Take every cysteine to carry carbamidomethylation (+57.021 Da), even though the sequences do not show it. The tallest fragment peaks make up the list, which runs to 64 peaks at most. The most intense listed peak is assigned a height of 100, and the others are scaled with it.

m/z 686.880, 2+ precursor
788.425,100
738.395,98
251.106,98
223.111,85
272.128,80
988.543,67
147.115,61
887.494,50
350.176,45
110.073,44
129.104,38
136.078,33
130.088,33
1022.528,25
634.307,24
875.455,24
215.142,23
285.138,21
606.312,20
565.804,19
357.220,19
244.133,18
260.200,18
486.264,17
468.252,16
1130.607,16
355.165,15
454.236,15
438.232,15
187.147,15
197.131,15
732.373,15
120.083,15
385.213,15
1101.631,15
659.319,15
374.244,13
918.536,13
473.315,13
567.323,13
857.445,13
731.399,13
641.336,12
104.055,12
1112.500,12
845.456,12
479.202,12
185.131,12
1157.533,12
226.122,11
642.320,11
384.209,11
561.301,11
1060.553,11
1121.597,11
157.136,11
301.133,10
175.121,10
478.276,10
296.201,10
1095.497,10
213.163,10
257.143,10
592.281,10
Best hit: GDVLTVGEEVQVK
P(correct): 99%
Mods: none; Monoisotopic mass: 1371.7246 Da; Intensity explained: 37%; Backbone bonds with an ion: 8 of 12; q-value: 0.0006; From protein: 30S ribosomal protein S1 (rpsA, A0AAW9K3U8); Protein positions: 241-253; Organism: Carnobacterium maltaromaticum; Neutral mass: 1371.745 Da; Residues the ladder does not order: G1-V3, Q11-V12
Fragment ions:
129.10	y1-H2O
130.09	y1-NH3
147.12	y1
244.13	a3
272.13	b3
357.22	y3-NH3
374.24	y3
385.21	b4
468.25	b5-H2O
473.32	y4
486.26	b5
567.32	b6-H2O
731.40	y6
788.43	y7
887.49	y8
988.54	y9
1101.63	y10

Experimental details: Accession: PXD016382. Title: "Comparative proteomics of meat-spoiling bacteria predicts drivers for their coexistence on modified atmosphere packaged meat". Conditions of this sample: material: bacterial cells; medium: meat simulation medium; time: exponential growth phase. Digestion protease: trypsin. Recorded with HCD fragmentation (instrument: Q Exactive HF-X).